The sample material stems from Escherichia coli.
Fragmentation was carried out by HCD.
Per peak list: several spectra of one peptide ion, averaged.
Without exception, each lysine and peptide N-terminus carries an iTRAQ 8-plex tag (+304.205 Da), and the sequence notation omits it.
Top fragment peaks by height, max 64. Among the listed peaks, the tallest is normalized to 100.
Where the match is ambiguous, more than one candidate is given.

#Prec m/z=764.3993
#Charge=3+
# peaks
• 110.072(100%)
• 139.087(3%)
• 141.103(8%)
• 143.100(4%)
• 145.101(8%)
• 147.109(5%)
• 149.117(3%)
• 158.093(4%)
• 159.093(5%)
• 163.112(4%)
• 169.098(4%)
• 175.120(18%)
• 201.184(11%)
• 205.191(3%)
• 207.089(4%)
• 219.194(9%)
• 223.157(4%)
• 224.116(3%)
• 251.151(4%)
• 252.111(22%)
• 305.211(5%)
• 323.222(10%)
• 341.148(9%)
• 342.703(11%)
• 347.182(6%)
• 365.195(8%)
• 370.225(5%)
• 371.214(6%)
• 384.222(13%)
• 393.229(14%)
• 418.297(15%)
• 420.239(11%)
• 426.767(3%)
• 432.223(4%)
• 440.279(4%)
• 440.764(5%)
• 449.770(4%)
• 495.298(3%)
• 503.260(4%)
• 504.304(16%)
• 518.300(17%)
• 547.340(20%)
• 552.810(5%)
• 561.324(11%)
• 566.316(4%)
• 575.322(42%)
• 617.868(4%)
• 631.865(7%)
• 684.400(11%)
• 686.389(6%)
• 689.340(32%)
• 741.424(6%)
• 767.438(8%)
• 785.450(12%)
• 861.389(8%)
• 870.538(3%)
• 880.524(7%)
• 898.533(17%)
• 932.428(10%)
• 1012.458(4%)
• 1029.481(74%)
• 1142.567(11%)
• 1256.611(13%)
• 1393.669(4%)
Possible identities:
  LEHTLHNLPAGDWAAGER: 99%
Modifications: only the fixed ones
Elemental formula: C94[13C]7H155N30[15N]O30
Matched intensity: 79%
Bond coverage: 14 of 17
Source protein: Hydroxypyruvate isomerase (hyi, P30147)
Species: Escherichia coli
Peak labels:
mz,ion
175.120,y1
432.223,y4
503.260,y5
689.340,y6
861.389,y8
932.428,y9
1029.481,y10
1142.567,y11
1256.611,y12
1393.669,y13
418.297,b1
547.340,b2
684.400,b3
342.703,b3++
785.450,b4
393.229,b4++
898.533,b5
449.770,b5++
518.300,b6++
575.322,b7++
631.865,b8++
158.093,y1-NH3
1012.458,y10-NH3
767.438,b4-H2O
384.222,b4-H2O++
880.524,b5-H2O
440.764,b5-H2O++
566.316,b7-H2O++
870.538,a5
141.103,internal PA-CO
169.098,internal PA
223.157,internal LH-CO
224.116,internal HN-CO
251.151,internal LH
252.111,internal HN
341.148,internal PAGD
365.195,internal LHN
110.072,imm(H)
159.093,imm(W)
305.211,intact tag